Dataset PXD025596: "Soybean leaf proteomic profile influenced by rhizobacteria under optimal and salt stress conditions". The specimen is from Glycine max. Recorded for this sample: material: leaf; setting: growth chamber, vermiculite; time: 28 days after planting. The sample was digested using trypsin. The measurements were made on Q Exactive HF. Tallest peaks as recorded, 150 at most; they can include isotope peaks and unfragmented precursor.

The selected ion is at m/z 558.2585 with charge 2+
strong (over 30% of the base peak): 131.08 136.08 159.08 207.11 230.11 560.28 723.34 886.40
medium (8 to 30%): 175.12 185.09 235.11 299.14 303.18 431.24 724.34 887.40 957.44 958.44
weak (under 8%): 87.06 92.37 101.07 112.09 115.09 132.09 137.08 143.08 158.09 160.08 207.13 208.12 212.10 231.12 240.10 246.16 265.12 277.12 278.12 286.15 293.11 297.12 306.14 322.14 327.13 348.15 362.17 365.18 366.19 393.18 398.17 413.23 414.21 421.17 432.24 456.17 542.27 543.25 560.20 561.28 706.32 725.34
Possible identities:
1) SAAYYEQGAR - confident
Mods: none
Intensity explained: 95%
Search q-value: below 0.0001
Observed mass: 1114.502 Da
Assignments: 101.07 is imm(Q), 112.09 is imm(R-NH3), 115.09 is int(AA-CO), 131.08 is a2+, 132.09 is a2+ M+1, 136.08 is imm(Y), 137.08 is imm(Y) M+1, 143.08 is int(AA), 158.09 is y1-NH3+, 159.08 is b2+, 160.08 is b2+ M+1, 175.12 is y1+, 207.11 is int(AY-CO), 208.12 is int(AY-CO) M+1, 212.10 is b3-H2O+, 230.11 is b3+, 231.12 is b3+ M+1, 235.11 is int(AY), 246.16 is y2+, 265.12 is int(YE-CO), 286.15 is y3-NH3+, 293.11 is int(YE), 299.14 is int(YY-CO), 303.18 is y3+, 306.14 is int(AAY), 327.13 is int(YY), 362.17 is y6++, 365.18 is a4+, 366.19 is a4+ M+1, 393.18 is b4+, 413.23 is y4-H2O+, 414.21 is y4-NH3+, 421.17 is int(YEQ), 431.24 is y4+, 432.24 is y4+ M+1, 542.27 is y5-H2O+, 543.25 is y5-NH3+, 560.28 is y5+, 561.28 is y5+ M+1, 706.32 is y6-NH3+, 723.34 is y6+, 724.34 is y6+ M+1, 886.40 is y7+, 887.40 is y7+ M+1, 957.44 is y8+, 958.44 is y8+ M+1